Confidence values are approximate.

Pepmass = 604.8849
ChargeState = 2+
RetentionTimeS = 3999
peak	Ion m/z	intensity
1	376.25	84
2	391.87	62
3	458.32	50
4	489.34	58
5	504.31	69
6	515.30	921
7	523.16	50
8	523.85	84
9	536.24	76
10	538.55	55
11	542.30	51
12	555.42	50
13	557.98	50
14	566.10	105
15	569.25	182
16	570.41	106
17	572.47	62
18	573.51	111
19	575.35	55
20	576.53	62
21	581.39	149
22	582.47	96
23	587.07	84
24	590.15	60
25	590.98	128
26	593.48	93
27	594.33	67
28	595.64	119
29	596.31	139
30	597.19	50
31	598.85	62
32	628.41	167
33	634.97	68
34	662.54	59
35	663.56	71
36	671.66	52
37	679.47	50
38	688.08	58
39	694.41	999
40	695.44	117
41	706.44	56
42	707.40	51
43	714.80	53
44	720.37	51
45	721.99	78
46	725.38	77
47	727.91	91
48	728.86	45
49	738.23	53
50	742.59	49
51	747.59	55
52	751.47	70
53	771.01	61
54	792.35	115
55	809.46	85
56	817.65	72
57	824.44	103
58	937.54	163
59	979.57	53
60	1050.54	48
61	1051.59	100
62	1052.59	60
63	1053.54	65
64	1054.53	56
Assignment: [TMT6plex]-GIDIPVLPR
Confidence in the match: 99%
Modifications: a TMT 6/10/11-plex tag on the N-terminus | Cleavages seen: 6 of 8 | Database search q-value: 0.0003 | Organism: Mus musculus | Order taken from the database: G1-I2, P8-R9
Ion assignments:
y5 581.39
y6 +I 694.41
y7 +D 809.46
b3 +[TMT6plex]-GID 515.30
b4 +I 628.41
b5 +P 725.38
b6 +V 824.44
b7 +L 937.54
y7-NH3 792.35
y6 M+1 695.44

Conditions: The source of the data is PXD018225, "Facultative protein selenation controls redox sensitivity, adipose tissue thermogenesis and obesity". Derived from Mus musculus. Cleavage enzyme: trypsin. For these measurements the instrument was LTQ Orbitrap Velos and fragmentation was done by CID. Low-resolution MS/MS; allow 0.5 m/z on fragment masses.